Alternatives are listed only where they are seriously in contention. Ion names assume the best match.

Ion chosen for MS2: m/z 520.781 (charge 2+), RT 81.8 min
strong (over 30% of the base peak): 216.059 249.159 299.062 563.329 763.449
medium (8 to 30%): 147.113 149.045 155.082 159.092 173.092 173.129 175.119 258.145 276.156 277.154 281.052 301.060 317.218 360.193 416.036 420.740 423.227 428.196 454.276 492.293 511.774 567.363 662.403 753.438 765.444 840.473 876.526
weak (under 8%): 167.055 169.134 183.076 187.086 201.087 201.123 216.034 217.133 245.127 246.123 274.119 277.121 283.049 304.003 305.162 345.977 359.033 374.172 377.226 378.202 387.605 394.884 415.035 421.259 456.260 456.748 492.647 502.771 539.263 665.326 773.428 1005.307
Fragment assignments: 147.113 y(1) +K; 317.218 y(3) +GL; 454.276 y(4) +H; 567.363 y(5) +L; 753.438 y(6) +W; 377.226 y(6)^2; 840.473 y(7) +S; 420.740 y(7)^2; 456.260 y(8)^2 +A; 201.087 b(2) +EA; 183.076 b(2)-H2O; 173.092 a(2); 511.774 precursor-H2O^2; 421.259 internal LHGL; 159.092 imm(W)
Hits:
- EASWLHGLK (prob. 99%)
Mods: none | Molecular formula: C48H73N13O13 | Bond coverage: 7 of 8 | Peptide ends: one end was not made by the enzyme | Residues whose order the peaks leave open: G7-L8

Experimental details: The specimen is from Bos taurus. Cleavage enzyme: trypsin. Instrument: Q Exactive; fragmentation: HCD.